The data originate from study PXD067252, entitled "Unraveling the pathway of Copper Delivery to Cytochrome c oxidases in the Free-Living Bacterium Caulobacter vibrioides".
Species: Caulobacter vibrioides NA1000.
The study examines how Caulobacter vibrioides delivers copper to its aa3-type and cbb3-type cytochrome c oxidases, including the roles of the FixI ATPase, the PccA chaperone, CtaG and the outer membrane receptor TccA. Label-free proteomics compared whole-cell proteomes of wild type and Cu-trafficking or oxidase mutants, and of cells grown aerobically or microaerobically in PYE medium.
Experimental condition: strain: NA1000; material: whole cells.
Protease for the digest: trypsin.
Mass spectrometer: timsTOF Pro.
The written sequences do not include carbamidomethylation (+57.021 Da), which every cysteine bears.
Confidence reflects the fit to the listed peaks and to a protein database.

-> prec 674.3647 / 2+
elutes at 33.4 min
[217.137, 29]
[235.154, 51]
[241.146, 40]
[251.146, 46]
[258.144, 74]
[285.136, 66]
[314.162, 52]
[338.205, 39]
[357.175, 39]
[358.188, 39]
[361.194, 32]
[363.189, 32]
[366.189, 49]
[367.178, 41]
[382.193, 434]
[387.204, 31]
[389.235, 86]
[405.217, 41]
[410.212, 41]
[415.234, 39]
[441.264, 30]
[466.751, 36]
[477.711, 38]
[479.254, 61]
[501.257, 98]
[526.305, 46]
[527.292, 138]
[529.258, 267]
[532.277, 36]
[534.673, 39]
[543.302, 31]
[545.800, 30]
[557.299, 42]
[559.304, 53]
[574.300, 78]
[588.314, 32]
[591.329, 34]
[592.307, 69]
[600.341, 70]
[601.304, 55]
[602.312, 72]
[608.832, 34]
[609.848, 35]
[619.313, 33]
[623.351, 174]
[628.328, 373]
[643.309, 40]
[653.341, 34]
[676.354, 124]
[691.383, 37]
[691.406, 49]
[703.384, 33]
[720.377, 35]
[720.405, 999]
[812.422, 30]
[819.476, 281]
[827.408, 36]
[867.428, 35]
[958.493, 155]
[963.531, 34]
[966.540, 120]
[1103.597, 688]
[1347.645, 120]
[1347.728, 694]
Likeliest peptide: MIHFVPPHLEK [99%]
Modifications: none | Precursor error: -1.5 ppm | Share of listed intensity explained: 69% | Protein match: Citrate lyase beta subunit (CCNA_03094, A0A0H3CAR4) | Residues: 32-42 | Species: Caulobacter vibrioides | Order taken from the database: M1-I2, L9-E10
Fragment assignments: 217.137 (a(2)) | 258.144 (y(2)-H2O) | 285.136 (internal HF) | 363.189 (b(6)²⁺) | 382.193 (b(3)) | 389.235 (y(3)) | 526.305 (y(4)) | 529.258 (b(4)) | 543.302 (y(9)-H2O²⁺) | 574.300 (internal PPHLE) | 592.307 (b(10)-H2O²⁺) | 600.341 (y(10)-NH3²⁺) | 601.304 (b(10)²⁺) | 623.351 (y(5)) | 628.328 (b(5)) | 703.384 (y(6)-NH3) | 720.405 (y(6)) | 819.476 (y(7)) | 966.540 (y(8)) | 1103.597 (y(9)) | 1347.728 (precursor)